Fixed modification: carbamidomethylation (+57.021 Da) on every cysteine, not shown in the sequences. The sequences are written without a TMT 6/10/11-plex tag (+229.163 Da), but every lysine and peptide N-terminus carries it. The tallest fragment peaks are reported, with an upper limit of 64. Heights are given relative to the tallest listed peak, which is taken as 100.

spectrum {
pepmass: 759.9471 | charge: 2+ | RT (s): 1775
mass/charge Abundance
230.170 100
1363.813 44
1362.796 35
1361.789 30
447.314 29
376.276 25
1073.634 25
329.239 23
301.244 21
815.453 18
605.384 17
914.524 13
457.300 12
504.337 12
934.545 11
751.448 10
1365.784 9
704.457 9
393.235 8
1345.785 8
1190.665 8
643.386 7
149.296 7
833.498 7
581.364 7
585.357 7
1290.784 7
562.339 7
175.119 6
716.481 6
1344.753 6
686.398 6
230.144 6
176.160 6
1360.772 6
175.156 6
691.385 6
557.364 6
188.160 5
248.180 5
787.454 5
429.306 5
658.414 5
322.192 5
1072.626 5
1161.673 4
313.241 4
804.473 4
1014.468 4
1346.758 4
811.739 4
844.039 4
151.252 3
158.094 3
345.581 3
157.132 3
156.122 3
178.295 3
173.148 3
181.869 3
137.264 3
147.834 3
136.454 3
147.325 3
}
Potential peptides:
1. VQQTEVTQK | very strong
Mods: only the fixed ones | Molecular formula: C60[13C]8H117N15[15N]2O21 | Theoretical neutral mass: 1517.8819 Da | Matched intensity: 47% | Backbone bonds with an ion: 8 of 8 | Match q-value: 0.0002 | Source protein: snRNA-activating protein complex subunit 1 (Snapc1, Q8K0S9)
Peaks accounted for: y1 = 376.276, y2 = 504.337, y3 = 605.384, y4 = 704.457, y5 = 833.498, y6 = 934.545, y8 = 1190.665, b1 = 329.239, b2 = 457.300, b3 = 585.357, b4 = 686.398, b5 = 815.453, b6 = 914.524, a1 = 301.244, a2 = 429.306, a3 = 557.364, a4 = 658.414, a5 = 787.454, p-NH3^2 = 751.448, tag ion = 230.170

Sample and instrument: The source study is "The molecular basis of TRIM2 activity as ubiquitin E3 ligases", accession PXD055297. Species listed for the study: Homo sapiens and Mus musculus. Sample details: method: TMT isobaric labelling, high pH reversed-phase fractionation, nanoLC-MS/MS DDA; fraction: fraction 10. Digestion was done with trypsin. Peptides were fragmented with HCD.